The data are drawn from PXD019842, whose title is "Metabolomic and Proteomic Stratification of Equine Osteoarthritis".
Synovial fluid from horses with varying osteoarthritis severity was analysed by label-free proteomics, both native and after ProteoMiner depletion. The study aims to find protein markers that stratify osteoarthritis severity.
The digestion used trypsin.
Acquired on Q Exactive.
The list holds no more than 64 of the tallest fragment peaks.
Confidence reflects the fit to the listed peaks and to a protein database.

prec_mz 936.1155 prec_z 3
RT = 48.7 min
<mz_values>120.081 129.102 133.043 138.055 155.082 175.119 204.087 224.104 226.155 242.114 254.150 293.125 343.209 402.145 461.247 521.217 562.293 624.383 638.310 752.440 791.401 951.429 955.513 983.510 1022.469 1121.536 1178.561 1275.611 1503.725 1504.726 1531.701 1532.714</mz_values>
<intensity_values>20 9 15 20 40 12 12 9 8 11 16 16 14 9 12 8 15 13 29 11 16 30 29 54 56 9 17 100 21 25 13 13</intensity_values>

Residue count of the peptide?
Number of residues: 27.

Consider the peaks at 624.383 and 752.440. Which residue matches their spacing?
Here the gap is 128.057, a match for glutamine (Q) with its residue mass of 128.059.

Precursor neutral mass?
Result 2805.325 Da; calc: (m/z − 1.00728) × 3.

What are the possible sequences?
SVRPLAQC[Carbamidomethyl]APGSC[Carbamidomethyl]FPGVAC[Carbamidomethyl]TQTASGAR
Probability correct: 99%
Not ruled out: nothing close

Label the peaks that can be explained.
1275.611 y13 | 1022.469 y10 | 983.510 b9 | 155.082 int. PG | 951.429 y9 | 638.310 y13 2+ | 955.513 a9 | 120.081 F immonium | 1178.561 y12 | 254.150 int. PGV | 791.401 y8 | 562.293 y6 | 133.043 C(cam) immonium | 343.209 b3 | 624.383 b6 | 461.247 y5 | 175.119 y1 | 752.440 b7 | 242.114 int. PGS | 224.104 int. PGS-H2O | 1121.536 y11 | 402.145 int. PGSC[Carbamidomethyl]

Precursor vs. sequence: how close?
m/z calculated: 936.1109. Resulting error: +4.9 ppm.

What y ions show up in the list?
y1, y5, y6, y8, y9, y10, y11, y12 and y13.